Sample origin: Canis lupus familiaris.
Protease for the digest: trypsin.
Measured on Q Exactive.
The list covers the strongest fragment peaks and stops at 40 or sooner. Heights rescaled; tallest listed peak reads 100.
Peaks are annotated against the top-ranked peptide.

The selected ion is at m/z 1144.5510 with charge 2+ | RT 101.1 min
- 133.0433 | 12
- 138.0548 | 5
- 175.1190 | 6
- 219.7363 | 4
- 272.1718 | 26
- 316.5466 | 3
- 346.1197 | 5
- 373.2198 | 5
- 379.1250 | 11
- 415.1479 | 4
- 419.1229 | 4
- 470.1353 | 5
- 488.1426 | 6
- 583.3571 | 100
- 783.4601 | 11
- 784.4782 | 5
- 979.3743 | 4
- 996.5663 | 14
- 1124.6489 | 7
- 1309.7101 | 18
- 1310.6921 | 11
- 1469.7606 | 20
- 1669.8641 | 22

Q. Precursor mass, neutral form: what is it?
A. M = (m/z − 1.00728) × 2 = 2287.087 Da.

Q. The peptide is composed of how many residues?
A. 21 amino acid residues.

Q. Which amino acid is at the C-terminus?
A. Residue: arginine (R).

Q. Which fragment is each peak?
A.
133.0433,imm. C(cam)
175.1190,y1
272.1718,y2
346.1197,int(C[Carbamidomethyl]GQ)
373.2198,y3
419.1229,b3
488.1426,b4-H2O
583.3571,y5
783.4601,y7
979.3743,b8
996.5663,y10
1124.6489,y11
1309.7101,y13
1469.7606,y14
1669.8641,y16

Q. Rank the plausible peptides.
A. EEC[Carbamidomethyl]SISLC[Carbamidomethyl]GQQGGVTVPLTPR
Probability correct: 0.90

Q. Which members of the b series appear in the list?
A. b3 and b8.

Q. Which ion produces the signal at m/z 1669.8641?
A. m/z 1669.8641 is assigned as y16, that is, the last 16 residues (SLCGQQGGVTVPLTPR), charge 1+.

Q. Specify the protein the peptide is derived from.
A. Prothrombin (F2, A0A8C0SEK6), residues 178 to 198.